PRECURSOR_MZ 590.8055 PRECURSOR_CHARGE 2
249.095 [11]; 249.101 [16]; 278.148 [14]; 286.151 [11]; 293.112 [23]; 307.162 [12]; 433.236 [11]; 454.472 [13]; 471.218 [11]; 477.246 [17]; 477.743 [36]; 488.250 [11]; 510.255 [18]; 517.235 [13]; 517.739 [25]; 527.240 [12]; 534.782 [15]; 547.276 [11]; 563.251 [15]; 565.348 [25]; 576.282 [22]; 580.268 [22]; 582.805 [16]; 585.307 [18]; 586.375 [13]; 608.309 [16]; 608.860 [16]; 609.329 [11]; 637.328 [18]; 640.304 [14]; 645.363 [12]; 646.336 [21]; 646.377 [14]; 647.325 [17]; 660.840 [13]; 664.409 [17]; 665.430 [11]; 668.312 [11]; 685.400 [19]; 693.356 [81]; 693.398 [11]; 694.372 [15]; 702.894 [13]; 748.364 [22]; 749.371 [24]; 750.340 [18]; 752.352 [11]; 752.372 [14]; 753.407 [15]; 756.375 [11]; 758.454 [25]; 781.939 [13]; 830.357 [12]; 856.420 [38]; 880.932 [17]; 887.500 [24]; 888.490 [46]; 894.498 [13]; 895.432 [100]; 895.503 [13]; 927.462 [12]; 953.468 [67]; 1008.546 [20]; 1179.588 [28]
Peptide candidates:
1) LNPYLNFDGK | very likely
Chemical formula: C55H81N13O16; Explained intensity: 22%; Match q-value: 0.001; Precursor neutral mass: 1179.596 Da; Order not fixed by the main ion series: L1-N2, N6-K10
Annotation: 471.218: b(4)-NH3; 477.246: y(8)++; 488.250: b(4); 563.251: y(5)-NH3; 580.268: y(5); 693.356: y(6); 750.340: int. PYLNFD; 856.420: y(7); 953.468: y(8)

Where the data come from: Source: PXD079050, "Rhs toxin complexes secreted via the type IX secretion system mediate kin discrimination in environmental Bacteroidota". The material is from Chryseobacterium nematophagum. The study asks how Rhs toxin complexes (RtnA, RtnB, RtnC) of Chryseobacterium nematophagum are secreted and whether secretion depends on the type IX secretion system. Culture supernatant proteins (secretomes) from wild type and a T9SS mutant were compared by label-free proteomics, three replicates each. Sample conditions: material: culture supernatant (secreted proteins); genotype: wild type; time: overnight culture; extract: TCA precipitation. The peptides come from proteins digested with trypsin. MS instrument: timsTOF HT.